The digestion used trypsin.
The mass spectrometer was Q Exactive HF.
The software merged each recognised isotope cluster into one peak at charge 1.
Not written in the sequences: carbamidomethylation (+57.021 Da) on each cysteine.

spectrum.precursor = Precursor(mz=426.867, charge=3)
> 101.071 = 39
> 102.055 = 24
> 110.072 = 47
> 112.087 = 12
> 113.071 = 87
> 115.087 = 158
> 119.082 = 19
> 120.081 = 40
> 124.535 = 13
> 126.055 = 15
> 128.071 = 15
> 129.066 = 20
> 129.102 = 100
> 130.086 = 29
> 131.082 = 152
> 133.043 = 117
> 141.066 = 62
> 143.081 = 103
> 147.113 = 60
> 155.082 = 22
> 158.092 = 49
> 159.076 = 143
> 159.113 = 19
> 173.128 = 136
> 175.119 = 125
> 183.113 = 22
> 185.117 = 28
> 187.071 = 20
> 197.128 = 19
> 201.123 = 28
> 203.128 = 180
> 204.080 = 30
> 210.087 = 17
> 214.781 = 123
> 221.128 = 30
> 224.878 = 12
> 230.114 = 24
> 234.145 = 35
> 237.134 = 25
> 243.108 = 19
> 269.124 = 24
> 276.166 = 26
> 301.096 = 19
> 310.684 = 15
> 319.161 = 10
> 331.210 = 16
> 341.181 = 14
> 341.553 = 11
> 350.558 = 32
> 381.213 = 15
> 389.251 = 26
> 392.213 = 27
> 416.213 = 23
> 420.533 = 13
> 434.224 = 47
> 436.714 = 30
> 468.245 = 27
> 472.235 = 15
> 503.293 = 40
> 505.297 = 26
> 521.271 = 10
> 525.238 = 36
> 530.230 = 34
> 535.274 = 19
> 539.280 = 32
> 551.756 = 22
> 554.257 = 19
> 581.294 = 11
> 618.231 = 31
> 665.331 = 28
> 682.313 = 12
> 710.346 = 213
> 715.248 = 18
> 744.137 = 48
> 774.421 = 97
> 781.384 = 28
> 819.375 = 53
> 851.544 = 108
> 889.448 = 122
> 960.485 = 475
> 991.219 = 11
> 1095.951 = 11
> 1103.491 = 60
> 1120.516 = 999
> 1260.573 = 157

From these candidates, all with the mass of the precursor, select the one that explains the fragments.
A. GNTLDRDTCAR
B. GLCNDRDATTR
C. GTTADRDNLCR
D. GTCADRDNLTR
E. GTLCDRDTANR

Answer: D

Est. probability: 99%
Fragment matches: y1 at 175.119 | y2 at 276.166 | y3 at 389.251 | y4 at 503.293 | y6 at 774.421 | y7 at 889.448 | y8 at 960.485 | y9 at 1120.516 | b2 at 159.076 | y1-NH3 at 158.092 | y7-NH3^2 at 436.714 | y8-NH3^2 at 472.235 | y9-NH3 at 1103.491 | y9-H2O^2 at 551.756 | b2-H2O at 141.066 | b3-H2O at 301.096 | a2 at 131.082 | AD internal at 187.071 | imm R-NH3 at 112.087 | imm C(cam) at 133.043